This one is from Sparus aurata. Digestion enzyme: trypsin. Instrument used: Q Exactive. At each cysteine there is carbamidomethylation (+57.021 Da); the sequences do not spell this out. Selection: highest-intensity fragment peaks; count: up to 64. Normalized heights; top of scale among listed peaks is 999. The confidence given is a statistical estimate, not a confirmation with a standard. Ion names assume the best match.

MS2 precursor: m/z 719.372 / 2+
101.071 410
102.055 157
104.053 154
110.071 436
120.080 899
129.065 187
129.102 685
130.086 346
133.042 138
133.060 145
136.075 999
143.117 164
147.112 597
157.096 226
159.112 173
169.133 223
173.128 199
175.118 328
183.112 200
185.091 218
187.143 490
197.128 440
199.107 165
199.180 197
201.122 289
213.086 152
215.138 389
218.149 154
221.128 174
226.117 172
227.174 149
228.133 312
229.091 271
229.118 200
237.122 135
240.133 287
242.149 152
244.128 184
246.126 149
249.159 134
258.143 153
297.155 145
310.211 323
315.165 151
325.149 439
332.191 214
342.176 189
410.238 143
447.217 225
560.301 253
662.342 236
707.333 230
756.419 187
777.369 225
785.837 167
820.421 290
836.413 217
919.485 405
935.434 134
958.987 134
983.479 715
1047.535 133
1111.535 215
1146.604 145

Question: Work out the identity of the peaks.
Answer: y1 at 147.112, y2 at 218.149, y3 at 332.191, y4 at 447.217, y5 at 560.301, y6 at 707.333, y7 at 820.421, y8 at 983.479, b2 at 228.133, b4 at 342.176, y1-H2O at 129.102, y1-NH3 at 130.086, y2-NH3 at 201.122, y3-NH3 at 315.165, y7-CH4SO at 756.419, y8-CH4SO at 919.485, y11-CH4SO at 1146.604, b4-NH3 at 325.149, internal NGG at 229.091, imm. M at 104.053, imm. Y at 136.075

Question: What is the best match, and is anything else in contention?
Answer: INGGIYLM[Oxidation]IDNAK
Reliability: high, 99%

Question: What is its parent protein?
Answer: Keratin, type I cytoskeletal 13-like (LOC115575999, A0A671WEC4), residues 166 to 178.

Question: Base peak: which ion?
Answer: m/z 136.075 is assigned as imm. Y, that is, the immonium ion of tyrosine.

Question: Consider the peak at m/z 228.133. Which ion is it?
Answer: The m/z 228.133 peak is b2, meaning the first 2 residues (IN), charge 1+.

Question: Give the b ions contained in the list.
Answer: b2 and b4.